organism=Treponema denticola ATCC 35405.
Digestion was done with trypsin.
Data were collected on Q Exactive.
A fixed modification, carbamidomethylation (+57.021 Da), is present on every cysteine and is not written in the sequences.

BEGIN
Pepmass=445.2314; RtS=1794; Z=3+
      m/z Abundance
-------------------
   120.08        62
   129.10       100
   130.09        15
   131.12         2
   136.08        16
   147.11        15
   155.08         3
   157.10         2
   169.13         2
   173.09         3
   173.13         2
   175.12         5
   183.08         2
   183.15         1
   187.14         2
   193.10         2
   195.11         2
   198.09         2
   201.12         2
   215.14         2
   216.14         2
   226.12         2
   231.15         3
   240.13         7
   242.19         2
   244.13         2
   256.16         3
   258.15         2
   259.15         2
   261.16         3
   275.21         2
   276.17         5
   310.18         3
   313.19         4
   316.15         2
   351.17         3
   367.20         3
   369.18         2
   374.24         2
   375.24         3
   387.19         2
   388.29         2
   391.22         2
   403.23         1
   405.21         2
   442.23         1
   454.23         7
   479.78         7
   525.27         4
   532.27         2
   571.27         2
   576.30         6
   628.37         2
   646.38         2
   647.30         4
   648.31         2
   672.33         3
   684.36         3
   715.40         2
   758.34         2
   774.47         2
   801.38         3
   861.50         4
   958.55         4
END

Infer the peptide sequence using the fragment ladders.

Precursor m/z = 445.2314, charge = 3+, neutral mass = 1332.672 Da.

y ladder as read from the C-terminus, with water plus a proton (19.018) as the base:
y1 147.11: +128.09 = K
y2 310.18: +163.07 = Y
y3 367.20: +57.02 = G
y4 454.23: +87.03 = S
y5 525.27: +71.04 = A
y6 672.33: +147.06 = F
y7 801.38: +129.05 = E
What remains between the final y ion and the whole peptide (MH+)? 532.30 = a gap, not read here

b-ion series, N-terminus onward, starting at 1.007 (a proton):
b2 276.17: +275.16 = a mass that would fit F + K
b3 405.21: +129.04 = E

From b 405.21, y 801.38 and the neutral mass: 128.10 = K

These steps get as far as <275.16>EKEFASGYK, leaving the gaps open.

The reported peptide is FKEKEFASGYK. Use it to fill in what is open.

- FK: calculated 275.163, observed 275.16
Its calculated mass is 1332.671 Da, and the precursor gives 1332.672.

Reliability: firm
Fragment assignments: 120.08 imm(F); 129.10 y1-18; 130.09 y1-17; 136.08 imm(Y); 147.11 y1; 259.15 b2-17; 276.17 b2; 310.18 y2; 367.20 y3; 369.18 EKE-18 internal; 387.19 EKE internal; 405.21 b3; 454.23 y4; 525.27 y5; 672.33 y6; 801.38 y7